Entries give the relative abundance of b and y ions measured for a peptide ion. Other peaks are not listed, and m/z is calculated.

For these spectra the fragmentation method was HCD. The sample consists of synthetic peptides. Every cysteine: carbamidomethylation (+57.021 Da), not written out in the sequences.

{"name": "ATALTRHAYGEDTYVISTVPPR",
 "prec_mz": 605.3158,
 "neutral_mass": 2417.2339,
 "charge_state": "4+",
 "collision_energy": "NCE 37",
 "msms": {"175.119": [59, "y1"],"244.129": [10, "b3"],"251.145": [13, "b7+++"],"272.172": [21, "y2"],"369.224": [100, "y3"],"411.733": [14, "b8++"],"468.293": [27, "y4"],"493.264": [12, "b9++"],"521.775": [9, "b10++"],"569.341": [40, "y5"],"586.296": [22, "b11++"],"602.300": [9, "y16+++"],"643.810": [88, "b12++"],"656.373": [97, "y6"],"694.334": [73, "b13++"],"751.421": [13, "b7"],"769.457": [33, "y7"],"775.865": [33, "b14++"],"822.458": [22, "b8"],"825.400": [13, "b15++"],"985.521": [17, "b9"]}}

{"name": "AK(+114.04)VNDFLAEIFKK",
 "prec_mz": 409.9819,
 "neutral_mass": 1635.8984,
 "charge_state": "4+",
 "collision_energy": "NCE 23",
 "msms": {"147.113": [5, "y1"],"157.595": [1, "b2++"],"264.150": [5, "b4++"],"268.184": [4, "y4++"],"275.208": [3, "y2"],"283.513": [4, "y7+++"],"314.182": [25, "b2"],"321.664": [9, "b5++"],"332.536": [6, "y8+++"],"332.705": [3, "y5++"],"368.224": [41, "y6++"],"370.878": [1, "y9+++"],"395.198": [2, "b6++"],"408.892": [2, "y10+++"],"413.251": [11, "b3"],"422.276": [12, "y3"],"424.766": [100, "y7++"],"441.915": [9, "y11+++"],"451.740": [2, "b7++"],"498.300": [36, "y8++"],"522.628": [3, "y12+++"],"527.294": [17, "b4"],"535.360": [15, "y4"],"555.813": [37, "y9++"],"612.835": [38, "y10++"],"642.321": [29, "b5"],"662.369": [14, "y11++"],"664.403": [23, "y5"],"735.440": [32, "y6"],"789.389": [10, "b6"],"848.524": [9, "y7"],"995.592": [2, "y8"]}}

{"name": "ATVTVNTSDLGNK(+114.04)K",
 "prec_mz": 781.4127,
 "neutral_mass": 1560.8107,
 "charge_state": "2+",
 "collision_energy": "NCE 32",
 "msms": {"147.113": [8, "y1"],"173.092": [21, "b2"],"272.160": [6, "b3"],"373.208": [31, "b4"],"389.251": [16, "y2"],"472.277": [4, "b5"],"503.294": [12, "y3"],"545.778": [4, "y9++"],"560.315": [34, "y4"],"586.320": [3, "b6"],"645.836": [5, "y11++"],"673.399": [35, "y5"],"788.426": [18, "y6"],"875.458": [34, "y7"],"976.506": [42, "y8"],"1090.549": [100, "y9"],"1189.617": [37, "y10"],"1290.665": [31, "y11"],"1389.733": [5, "y12"]}}

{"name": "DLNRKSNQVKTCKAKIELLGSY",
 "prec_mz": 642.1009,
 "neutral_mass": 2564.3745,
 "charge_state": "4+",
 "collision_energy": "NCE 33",
 "msms": {"182.081": [100, "y1"],"229.118": [2, "b2"],"269.113": [33, "y2"],"326.135": [5, "y3"],"343.161": [1, "b3"],"414.720": [2, "b7++"],"478.749": [3, "b8++"],"499.262": [3, "b4"],"524.947": [2, "b13+++"],"528.283": [8, "b9++"],"548.626": [1, "b14+++"],"552.303": [1, "y5"],"591.325": [5, "b15+++"],"592.331": [12, "b10++"],"627.357": [3, "b5"],"629.019": [7, "b16+++"],"672.034": [11, "b17+++"],"709.728": [22, "b18+++"],"714.389": [4, "b6"],"722.870": [2, "b12++"],"741.747": [3, "y19+++"],"747.423": [15, "b19+++"],"766.430": [14, "b20+++"],"786.917": [3, "b13++"],"795.441": [10, "b21+++"],"822.436": [3, "b14++"],"828.432": [3, "b7"],"886.483": [3, "b15++"],"956.491": [2, "b8"],"1007.547": [2, "b17++"],"1055.559": [5, "b9"]}}

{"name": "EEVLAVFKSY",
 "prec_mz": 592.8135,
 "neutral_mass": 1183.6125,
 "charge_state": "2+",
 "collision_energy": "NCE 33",
 "msms": {"182.081": [13, "y1"],"259.092": [100, "b2"],"269.113": [15, "y2"],"358.161": [36, "b3"],"397.208": [52, "y3"],"414.237": [2, "y7++"],"471.245": [6, "b4"],"542.282": [7, "b5"],"544.277": [51, "y4"],"641.350": [4, "b6"],"643.345": [35, "y5"],"714.382": [60, "y6"],"827.466": [31, "y7"],"926.535": [12, "y8"],"1003.546": [3, "b9"]}}

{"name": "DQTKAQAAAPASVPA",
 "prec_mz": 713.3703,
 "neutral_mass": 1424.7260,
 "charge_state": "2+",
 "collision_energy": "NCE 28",
 "msms": {"187.108": [100, "y2"],"244.093": [2, "b2"],"286.176": [3, "y3"],"407.706": [3, "b8++"],"443.225": [7, "b9++"],"491.751": [6, "b10++"],"527.270": [7, "b11++"],"541.298": [10, "y6"],"544.273": [2, "b5"],"570.786": [3, "b12++"],"612.335": [3, "y7"],"620.320": [1, "b13++"],"672.331": [3, "b6"],"743.368": [3, "b7"],"814.405": [7, "b8"],"885.442": [45, "b9"],"1053.532": [3, "b11"],"1140.564": [4, "b12"],"1239.633": [31, "b13"]}}

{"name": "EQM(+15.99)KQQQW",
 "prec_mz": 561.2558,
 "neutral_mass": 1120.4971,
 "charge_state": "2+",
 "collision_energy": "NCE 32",
 "msms": {"205.097": [100, "y1"],"258.108": [40, "b2"],"333.156": [29, "y2"],"395.182": [15, "b6++"],"533.239": [9, "b4"],"661.297": [14, "b5"],"717.368": [34, "y5"],"789.356": [20, "b6"],"864.403": [27, "y6"],"917.415": [12, "b7"]}}

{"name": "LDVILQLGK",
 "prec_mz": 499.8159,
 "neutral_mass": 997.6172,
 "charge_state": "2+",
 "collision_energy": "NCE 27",
 "msms": {"147.113": [3, "y1"],"204.134": [11, "y2"],"229.118": [65, "b2"],"317.218": [18, "y3"],"328.187": [47, "b3"],"385.760": [11, "y7++"],"441.271": [11, "b4"],"445.277": [19, "y4"],"554.355": [2, "b5"],"558.361": [92, "y5"],"671.445": [94, "y6"],"682.413": [4, "b6"],"770.513": [100, "y7"],"795.497": [1, "b7"],"885.540": [60, "y8"]}}

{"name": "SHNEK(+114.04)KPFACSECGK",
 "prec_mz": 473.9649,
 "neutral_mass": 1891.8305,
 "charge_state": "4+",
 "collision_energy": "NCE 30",
 "msms": {"147.113": [9, "y1"],"204.134": [27, "y2"],"225.098": [51, "b2"],"290.623": [5, "y5++"],"339.141": [8, "b3"],"364.165": [59, "y3"],"370.639": [13, "y6++"],"419.712": [4, "b6++"],"468.184": [11, "b4"],"493.208": [33, "y4"],"541.773": [14, "b8++"],"577.291": [38, "b9++"],"580.240": [100, "y5"],"657.306": [7, "b10++"],"710.322": [10, "b5"],"740.270": [27, "y6"],"811.307": [6, "y7"],"1055.428": [5, "y9"]}}

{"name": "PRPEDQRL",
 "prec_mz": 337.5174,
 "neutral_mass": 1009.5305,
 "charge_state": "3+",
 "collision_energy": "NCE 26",
 "msms": {"127.584": [6, "b2++"],"132.102": [4, "y1"],"240.632": [12, "b4++"],"254.161": [100, "b2"],"288.203": [12, "y2"],"298.145": [21, "b5++"],"351.214": [2, "b3"],"362.175": [2, "b6++"],"379.196": [59, "y6++"],"416.262": [75, "y3"],"440.225": [6, "b7++"],"457.246": [67, "y7++"],"480.257": [9, "b4"],"531.289": [32, "y4"],"595.283": [8, "b5"],"660.331": [33, "y5"],"757.384": [12, "y6"]}}

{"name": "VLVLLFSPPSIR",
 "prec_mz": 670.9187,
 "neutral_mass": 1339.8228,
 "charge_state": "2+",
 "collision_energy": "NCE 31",
 "msms": {"175.119": [4, "y1"],"213.160": [62, "b2"],"312.228": [50, "b3"],"425.312": [27, "b4"],"472.288": [3, "y4"],"538.396": [8, "b5"],"569.341": [57, "y5"],"656.373": [58, "y6"],"685.465": [3, "b6"],"803.441": [100, "y7"],"916.525": [53, "y8"],"1029.609": [32, "y9"],"1128.678": [12, "y10"]}}

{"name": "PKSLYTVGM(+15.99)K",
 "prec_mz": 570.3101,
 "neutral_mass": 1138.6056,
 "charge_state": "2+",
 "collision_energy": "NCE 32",
 "msms": {"147.113": [15, "y1"],"226.155": [97, "b2"],"294.148": [10, "y2"],"313.187": [18, "b3"],"351.170": [36, "y3"],"423.740": [1, "b8++"],"426.271": [9, "b4"],"450.238": [16, "y4"],"521.784": [37, "y9++"],"551.286": [24, "y5"],"589.334": [7, "b5"],"690.382": [3, "b6"],"714.349": [31, "y6"],"789.451": [5, "b7"],"827.433": [17, "y7"],"846.472": [4, "b8"],"914.465": [100, "y8"],"993.507": [1, "b9"],"1042.560": [14, "y9"]}}

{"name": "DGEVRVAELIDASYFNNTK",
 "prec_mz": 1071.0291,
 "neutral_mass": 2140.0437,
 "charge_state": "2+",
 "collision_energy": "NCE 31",
 "msms": {"147.113": [14, "y1"],"248.160": [29, "y2"],"302.098": [8, "b3"],"362.203": [29, "y3"],"476.246": [38, "y4"],"485.254": [9, "b9++"],"541.796": [2, "b10++"],"557.268": [11, "b5"],"599.309": [9, "b11++"],"623.315": [41, "y5"],"634.828": [4, "b12++"],"656.336": [7, "b6"],"678.344": [8, "b13++"],"727.373": [11, "b7"],"786.378": [20, "y6"],"856.416": [30, "b8"],"873.410": [24, "y7"],"920.484": [46, "y16++"],"944.447": [49, "y8"],"947.453": [4, "b17++"],"969.500": [32, "b9"],"997.976": [9, "b18++"],"1013.516": [100, "y18++"],"1059.474": [26, "y9"],"1082.584": [56, "b10"],"1172.558": [8, "y10"],"1197.611": [85, "b11"],"1268.648": [25, "b12"],"1285.642": [3, "y11"],"1355.680": [25, "b13"],"1414.685": [4, "y12"],"1485.722": [4, "y13"],"1518.743": [30, "b14"],"1665.812": [23, "b15"],"1779.855": [9, "b16"]}}